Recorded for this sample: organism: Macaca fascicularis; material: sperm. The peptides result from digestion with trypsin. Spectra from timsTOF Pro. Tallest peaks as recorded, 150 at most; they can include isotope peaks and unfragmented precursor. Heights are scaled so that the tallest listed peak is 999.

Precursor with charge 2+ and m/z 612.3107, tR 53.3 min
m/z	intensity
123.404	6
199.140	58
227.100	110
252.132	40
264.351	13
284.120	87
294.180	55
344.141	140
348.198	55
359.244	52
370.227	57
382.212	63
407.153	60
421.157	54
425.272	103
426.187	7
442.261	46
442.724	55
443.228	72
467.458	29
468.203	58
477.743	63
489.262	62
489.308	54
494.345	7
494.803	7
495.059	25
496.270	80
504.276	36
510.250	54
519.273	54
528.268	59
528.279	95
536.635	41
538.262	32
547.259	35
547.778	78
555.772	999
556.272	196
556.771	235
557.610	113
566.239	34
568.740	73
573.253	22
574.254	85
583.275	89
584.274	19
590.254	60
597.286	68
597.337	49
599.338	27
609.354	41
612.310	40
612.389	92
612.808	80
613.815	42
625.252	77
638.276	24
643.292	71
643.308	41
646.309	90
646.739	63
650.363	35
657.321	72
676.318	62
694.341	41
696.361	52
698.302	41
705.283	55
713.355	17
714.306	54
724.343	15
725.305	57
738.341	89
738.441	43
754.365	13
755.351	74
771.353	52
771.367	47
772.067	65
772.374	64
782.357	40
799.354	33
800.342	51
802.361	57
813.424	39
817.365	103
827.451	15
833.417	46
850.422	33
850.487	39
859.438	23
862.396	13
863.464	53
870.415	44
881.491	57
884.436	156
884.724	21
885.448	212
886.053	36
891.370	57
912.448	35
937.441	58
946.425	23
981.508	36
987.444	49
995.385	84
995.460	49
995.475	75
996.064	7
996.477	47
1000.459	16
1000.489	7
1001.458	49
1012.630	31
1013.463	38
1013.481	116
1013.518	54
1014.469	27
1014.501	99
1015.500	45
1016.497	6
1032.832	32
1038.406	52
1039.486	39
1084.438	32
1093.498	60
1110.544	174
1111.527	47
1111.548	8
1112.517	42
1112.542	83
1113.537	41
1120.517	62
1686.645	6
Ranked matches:
  IPELQDFSFK 0.99
Modifications: none | Calculated monoisotopic mass: 1222.6234 Da | Matched intensity: 29% | Cleavages seen: 7 of 9 | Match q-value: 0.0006 | Observed mass: 1222.607 Da
Matched peaks: y2 = 294.18, y4 = 528.28, y5 = 643.31, y6 = 771.37, y7 = 884.44, y7^2 = 442.72, y8 = 1013.48, y9 = 1110.54, y9^2 = 555.77, b6 = 696.36, y8-H2O = 995.48, y9-NH3 = 1093.50, y9-NH3^2 = 547.26, b8-H2O = 912.45, y9^2 M+1 = 556.27, y9^2 M+2 = 556.77, y8-H2O M+1 = 996.48, y9 M+1 = 1111.55